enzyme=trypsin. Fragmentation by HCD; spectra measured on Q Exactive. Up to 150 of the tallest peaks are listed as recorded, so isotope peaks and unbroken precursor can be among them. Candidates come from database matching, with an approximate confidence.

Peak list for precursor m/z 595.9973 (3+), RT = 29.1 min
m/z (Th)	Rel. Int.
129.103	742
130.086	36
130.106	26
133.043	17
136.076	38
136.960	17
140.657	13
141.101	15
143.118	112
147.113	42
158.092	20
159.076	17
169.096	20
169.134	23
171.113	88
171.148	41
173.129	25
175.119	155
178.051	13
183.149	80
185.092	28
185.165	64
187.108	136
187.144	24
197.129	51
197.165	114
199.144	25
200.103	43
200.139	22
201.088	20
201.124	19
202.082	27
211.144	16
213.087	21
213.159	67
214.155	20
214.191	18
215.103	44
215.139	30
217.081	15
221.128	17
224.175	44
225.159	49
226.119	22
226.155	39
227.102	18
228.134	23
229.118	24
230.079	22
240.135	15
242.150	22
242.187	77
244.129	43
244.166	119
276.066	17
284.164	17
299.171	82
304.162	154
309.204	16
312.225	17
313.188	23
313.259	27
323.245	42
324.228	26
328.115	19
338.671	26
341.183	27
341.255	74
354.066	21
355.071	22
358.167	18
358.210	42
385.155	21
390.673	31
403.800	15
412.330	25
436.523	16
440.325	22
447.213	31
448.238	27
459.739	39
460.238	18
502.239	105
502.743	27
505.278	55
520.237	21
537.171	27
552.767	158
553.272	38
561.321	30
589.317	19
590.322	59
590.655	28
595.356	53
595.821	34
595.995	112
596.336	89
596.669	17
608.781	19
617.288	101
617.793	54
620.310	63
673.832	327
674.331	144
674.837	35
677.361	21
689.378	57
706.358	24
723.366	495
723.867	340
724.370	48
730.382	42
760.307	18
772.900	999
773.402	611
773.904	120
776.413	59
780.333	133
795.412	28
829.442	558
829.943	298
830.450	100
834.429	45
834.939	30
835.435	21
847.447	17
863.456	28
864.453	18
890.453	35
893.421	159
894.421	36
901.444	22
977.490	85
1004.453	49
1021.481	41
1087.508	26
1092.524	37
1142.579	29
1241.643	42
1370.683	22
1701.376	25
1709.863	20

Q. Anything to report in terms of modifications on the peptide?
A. Nope.

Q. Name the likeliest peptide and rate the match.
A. KLVVLEGELERSEER
Chance of being right: 99%
Lower-ranked matches: -

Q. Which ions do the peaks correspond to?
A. 158.092 is y1-NH3 | 171.148 is internal VV-CO | 175.119 is y1 | 185.165 is internal LV-CO | 199.144 is internal VV | 213.159 is internal LV | 214.191 is a2 | 217.081 is internal SE | 224.175 is b2-H2O | 225.159 is b2-NH3 | 242.187 is b2 | 304.162 is y2 | 313.259 is a3 | 323.245 is b3-H2O | 324.228 is b3-NH3 | 338.671 is y5 2+ | 341.255 is b3 | 412.330 is a4 | 440.325 is b4 | 459.739 is y7 2+ | 460.238 is y7 2+ M+1 | 520.237 is y4 | 552.767 is y9 2+ | 553.272 is y9 2+ M+1 | 590.322 is precursor-NH3 3+ | 590.655 is precursor-NH3 3+ M+1 | 595.995 is precursor 3+ | 608.781 is y10-NH3 2+ | 617.288 is y10 2+ | 617.793 is y10 2+ M+1 | 673.832 is y11 2+ | 674.331 is y11 2+ M+1 | 674.837 is y11 2+ M+2 | 723.366 is y12 2+ | 723.867 is y12 2+ M+1 | 724.370 is y12 2+ M+2 | 772.900 is y13 2+ | 773.402 is y13 2+ M+1 | 773.904 is y13 2+ M+2 | 829.442 is y14 2+ | 829.943 is y14 2+ M+1 | 830.450 is y14 2+ M+2 | 901.444 is y7-NH3 | 1087.508 is y9-NH3

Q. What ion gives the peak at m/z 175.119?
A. The ion at m/z 175.119 is y1, corresponding to the last residue (R), charge 1+.

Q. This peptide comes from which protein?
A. Tropomyosin beta chain (TPM2, P19352, Gallus gallus), residues 168 to 182 (not unique: other genes encoding it, 3).